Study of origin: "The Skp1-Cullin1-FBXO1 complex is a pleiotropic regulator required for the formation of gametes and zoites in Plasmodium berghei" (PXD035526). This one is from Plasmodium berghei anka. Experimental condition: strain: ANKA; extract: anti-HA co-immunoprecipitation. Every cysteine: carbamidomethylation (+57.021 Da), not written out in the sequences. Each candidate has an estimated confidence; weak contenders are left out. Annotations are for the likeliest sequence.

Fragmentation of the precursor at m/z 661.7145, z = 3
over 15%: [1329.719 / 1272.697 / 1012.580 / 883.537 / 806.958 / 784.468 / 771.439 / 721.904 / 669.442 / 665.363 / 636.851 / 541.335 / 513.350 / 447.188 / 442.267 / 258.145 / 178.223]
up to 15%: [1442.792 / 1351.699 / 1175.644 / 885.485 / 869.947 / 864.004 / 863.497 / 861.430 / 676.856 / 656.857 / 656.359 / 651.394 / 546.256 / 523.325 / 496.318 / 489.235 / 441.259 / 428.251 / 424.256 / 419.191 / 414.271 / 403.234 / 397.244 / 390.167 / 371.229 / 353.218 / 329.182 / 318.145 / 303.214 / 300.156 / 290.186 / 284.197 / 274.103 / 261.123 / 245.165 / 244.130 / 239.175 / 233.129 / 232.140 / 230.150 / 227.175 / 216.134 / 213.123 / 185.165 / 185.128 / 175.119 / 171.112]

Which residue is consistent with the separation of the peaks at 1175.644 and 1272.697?
The spacing of 97.053 matches proline (P), whose residue mass is 97.053.

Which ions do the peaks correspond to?
175.119 is y1; 303.214 is y2; 513.350 is y4; 669.442 is y6; 784.468 is y7; 883.537 is y8; 1012.580 is y9; 1175.644 is y10; 1272.697 is y11; 636.851 is y11 2+; 1329.719 is y12; 665.363 is y12 2+; 1442.792 is y13; 721.904 is y13 2+; 771.439 is y14 2+; 806.958 is y15 2+; 863.497 is y16 2+; 258.145 is b3; 371.229 is b4; 442.267 is b5; 541.335 is b6; 656.359 is y12-H2O 2+; 353.218 is b4-H2O; 424.256 is b5-H2O; 523.325 is b6-H2O; 230.150 is a3; 414.271 is a5; 171.112 is internal GL; 185.128 is internal LA; 227.175 is internal LL; 233.129 is internal PY-CO; 261.123 is internal PY; 284.197 is internal GLL; 318.145 is internal GPY; 390.167 is internal PYE; 447.188 is internal GPYE; 489.235 is internal PYEV; 656.857 is y12-H2O 2+ M+1; 864.004 is y16 2+ M+1

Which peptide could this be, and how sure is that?
  SGLLAVIGPYEVN[+0.9840]GVPLKR [high]

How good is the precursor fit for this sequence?
The mass error is +0.8 ppm, as the calculated m/z is 661.7140.

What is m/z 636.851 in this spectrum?
The peak at m/z 636.851 is y11 2+: the last 11 residues (PYEVNGVPLKR), charge 2+.